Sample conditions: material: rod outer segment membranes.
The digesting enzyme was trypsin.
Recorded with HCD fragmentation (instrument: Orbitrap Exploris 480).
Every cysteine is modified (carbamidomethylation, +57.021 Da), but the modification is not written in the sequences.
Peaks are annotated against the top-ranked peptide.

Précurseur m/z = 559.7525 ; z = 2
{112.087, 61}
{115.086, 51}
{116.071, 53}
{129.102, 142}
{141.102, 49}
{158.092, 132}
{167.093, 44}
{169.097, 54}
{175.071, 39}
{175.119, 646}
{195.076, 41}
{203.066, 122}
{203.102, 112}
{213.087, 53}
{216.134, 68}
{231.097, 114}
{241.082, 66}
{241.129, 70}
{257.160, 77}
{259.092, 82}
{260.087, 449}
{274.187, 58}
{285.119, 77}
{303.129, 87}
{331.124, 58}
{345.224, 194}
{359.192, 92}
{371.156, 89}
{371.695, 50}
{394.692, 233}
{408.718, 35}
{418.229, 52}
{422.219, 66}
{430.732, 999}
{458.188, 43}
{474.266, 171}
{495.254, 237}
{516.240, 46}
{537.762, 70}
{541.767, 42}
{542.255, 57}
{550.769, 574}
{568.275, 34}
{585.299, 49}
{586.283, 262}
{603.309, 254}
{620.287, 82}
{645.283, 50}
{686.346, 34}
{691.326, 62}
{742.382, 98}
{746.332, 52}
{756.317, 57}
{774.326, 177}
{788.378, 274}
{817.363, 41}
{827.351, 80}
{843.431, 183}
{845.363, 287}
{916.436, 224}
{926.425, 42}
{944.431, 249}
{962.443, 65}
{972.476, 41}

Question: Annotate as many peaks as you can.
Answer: 203.102 (y2 +PS), 418.229 (y4 +SK), 620.287 (y6 +SD), 691.326 (y7 +A), 788.378 (y8 +P), 394.692 (y8^2), 916.436 (y10 +GA), 516.240 (y11^2 +D), 203.066 (b2 +SD), 260.087 (b3 +G), 331.124 (b4 +A), 175.071 (a2), 303.129 (a4), 371.156 (int(PASD)), 458.188 (int(PASDS)), 586.283 (int(PASDSK))

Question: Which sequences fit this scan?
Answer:
1) SDGAPASDSKPS [99%]

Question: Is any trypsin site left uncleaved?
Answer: Zero missed sites.

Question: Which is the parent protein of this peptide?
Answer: Brain acid soluble protein 1 (BASP1, P80724), residues 164 to 175.

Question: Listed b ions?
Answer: b2, b3 and b4.

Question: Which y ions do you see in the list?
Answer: y2, y4, y6, y7, y8, y10 and y11.